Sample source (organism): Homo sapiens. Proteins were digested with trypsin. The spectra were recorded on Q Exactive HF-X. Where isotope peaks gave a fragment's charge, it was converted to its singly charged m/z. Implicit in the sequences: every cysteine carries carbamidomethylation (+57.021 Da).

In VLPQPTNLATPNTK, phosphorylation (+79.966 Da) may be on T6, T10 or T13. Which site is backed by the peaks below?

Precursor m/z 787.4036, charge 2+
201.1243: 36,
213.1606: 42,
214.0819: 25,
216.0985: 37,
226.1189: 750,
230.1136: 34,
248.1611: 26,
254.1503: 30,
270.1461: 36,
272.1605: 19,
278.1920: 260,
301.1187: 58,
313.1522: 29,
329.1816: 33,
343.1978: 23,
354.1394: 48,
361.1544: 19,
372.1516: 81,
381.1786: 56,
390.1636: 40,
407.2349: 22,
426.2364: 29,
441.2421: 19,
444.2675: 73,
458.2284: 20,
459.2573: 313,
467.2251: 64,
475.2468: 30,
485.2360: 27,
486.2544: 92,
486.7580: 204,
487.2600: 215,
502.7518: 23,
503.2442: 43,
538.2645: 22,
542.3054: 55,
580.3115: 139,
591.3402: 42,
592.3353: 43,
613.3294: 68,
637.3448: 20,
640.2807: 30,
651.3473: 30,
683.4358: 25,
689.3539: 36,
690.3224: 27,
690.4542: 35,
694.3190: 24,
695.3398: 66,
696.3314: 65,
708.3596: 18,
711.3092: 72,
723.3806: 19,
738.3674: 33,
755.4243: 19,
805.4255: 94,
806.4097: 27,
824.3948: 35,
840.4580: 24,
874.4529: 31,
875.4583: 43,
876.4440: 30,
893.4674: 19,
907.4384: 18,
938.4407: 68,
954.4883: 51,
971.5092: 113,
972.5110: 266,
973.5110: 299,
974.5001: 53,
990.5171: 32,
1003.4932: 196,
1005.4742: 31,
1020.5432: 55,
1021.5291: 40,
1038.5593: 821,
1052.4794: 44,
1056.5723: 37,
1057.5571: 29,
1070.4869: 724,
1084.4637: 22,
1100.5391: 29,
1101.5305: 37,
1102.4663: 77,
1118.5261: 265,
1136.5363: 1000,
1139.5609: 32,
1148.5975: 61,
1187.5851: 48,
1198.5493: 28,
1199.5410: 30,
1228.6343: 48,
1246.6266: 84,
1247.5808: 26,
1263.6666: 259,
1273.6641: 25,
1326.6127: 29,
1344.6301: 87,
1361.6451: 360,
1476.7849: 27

The modified residue is T10: VLPQPTNLAT(ph)PNTK. T10, not T13, is consistent with y_2 at 248.1611 and y_4 at 459.2573. Take y_6 at 711.3092, y_7 at 824.3948 and y_8 at 938.4407: this evidence fits T10 and not T6.

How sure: almost certain, 99%
Interpreted peaks: 248.1611 = y_2 +TK | 459.2573 = y_4 +PN | 711.3092 = y_6 +AT(ph) | 824.3948 = y_7 +L | 938.4407 = y_8 +N | 1136.5363 = y_10 +PT | 1361.6451 = y_12 +PQ | 213.1606 = b_2 +VL | 441.2421 = y_4-H2O | 613.3294 = y_6-H3PO4 | 840.4580 = y_8-H3PO4 | 1038.5593 = y_10-H3PO4 | 1118.5261 = y_10-H2O | 1247.5808 = y_11-NH3 | 1263.6666 = y_12-H3PO4 | 1344.6301 = y_12-NH3 | 313.1522 = int(PTN) | 329.1816 = int(TNL) | 426.2364 = int(PTNL) | 538.2645 = int(PQPTN) | 651.3473 = int(PQPTNL)